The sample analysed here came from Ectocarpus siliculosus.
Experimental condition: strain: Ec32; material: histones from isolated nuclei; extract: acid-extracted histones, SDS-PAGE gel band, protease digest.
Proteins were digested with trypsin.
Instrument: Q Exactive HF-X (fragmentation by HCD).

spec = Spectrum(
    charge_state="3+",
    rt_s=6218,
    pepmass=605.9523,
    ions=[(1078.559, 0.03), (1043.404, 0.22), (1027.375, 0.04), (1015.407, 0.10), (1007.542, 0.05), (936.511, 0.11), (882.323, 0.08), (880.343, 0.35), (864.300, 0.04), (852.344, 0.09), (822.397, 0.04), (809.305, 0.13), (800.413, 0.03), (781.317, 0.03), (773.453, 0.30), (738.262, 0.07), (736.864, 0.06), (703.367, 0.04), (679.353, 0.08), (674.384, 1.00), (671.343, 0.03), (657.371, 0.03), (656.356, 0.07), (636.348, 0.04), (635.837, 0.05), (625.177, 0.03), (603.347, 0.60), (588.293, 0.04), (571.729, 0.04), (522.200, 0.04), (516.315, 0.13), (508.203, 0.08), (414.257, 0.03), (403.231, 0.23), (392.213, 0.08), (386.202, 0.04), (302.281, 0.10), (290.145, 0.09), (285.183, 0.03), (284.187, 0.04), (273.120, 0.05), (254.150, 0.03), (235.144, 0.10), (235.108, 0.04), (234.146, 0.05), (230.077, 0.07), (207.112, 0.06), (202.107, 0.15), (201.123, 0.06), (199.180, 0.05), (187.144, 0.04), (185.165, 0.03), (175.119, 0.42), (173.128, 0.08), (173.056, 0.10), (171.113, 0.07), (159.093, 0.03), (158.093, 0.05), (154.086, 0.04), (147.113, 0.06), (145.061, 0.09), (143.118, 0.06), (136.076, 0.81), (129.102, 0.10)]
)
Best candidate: not identified